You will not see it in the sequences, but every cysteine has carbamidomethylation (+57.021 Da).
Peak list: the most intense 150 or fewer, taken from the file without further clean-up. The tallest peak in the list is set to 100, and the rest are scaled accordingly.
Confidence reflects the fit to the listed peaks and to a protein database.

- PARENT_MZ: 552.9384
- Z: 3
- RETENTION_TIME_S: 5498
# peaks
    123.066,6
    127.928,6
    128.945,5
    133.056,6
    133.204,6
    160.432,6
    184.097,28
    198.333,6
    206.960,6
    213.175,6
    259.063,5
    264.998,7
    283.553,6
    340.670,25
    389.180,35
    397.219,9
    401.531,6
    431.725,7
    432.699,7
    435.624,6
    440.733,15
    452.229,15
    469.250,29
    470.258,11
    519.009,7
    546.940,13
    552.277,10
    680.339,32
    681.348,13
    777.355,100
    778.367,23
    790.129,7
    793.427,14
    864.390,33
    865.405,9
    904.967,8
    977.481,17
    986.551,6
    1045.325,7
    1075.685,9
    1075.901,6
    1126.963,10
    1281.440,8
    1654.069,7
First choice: DVRQYISDK(succ)NYR
Conf.: fairly confident
Lower-ranked matches: none in contention
Modified residues: succinylation on K9
Elemental formula: C71H109N21O25
Precursor mass error: +1.8 ppm
Bonds covered: 3 of 11
Organism: Saccharomyces cerevisiae
Neutral mass: 1655.793 Da
Order not shown by the fragments: D1-S7, N10-R12
Labelled peaks: 340.67 (y_4++), 389.18 (y_5-H2O++), 431.73 (b_7++), 432.70 (y_6-H2O++), 452.23 (y_3+), 546.94 (precursor-H2O+++), 680.34 (y_4+), 681.35 (y_4+ iso1), 777.36 (y_5-H2O+), 864.39 (y_6-H2O+), 977.48 (b_8+)

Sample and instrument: Biological source: Saccharomyces cerevisiae. The study maps lysine succinylation of proteins in purified mitochondria of Saccharomyces cerevisiae. Mitoplasts from wild type and an LSC1 deletion strain (succinyl-CoA ligase subunit) were analysed in biological triplicates, with anti-succinyllysine enrichment and a protein background aliquot. Recorded for this sample: material: mitochondria (mitoplasts); genotype: wild type; extract: anti-succinyllysine enrichment. Digestion of the proteins employed trypsin. Instrument: LTQ Orbitrap Elite; fragmentation: HCD.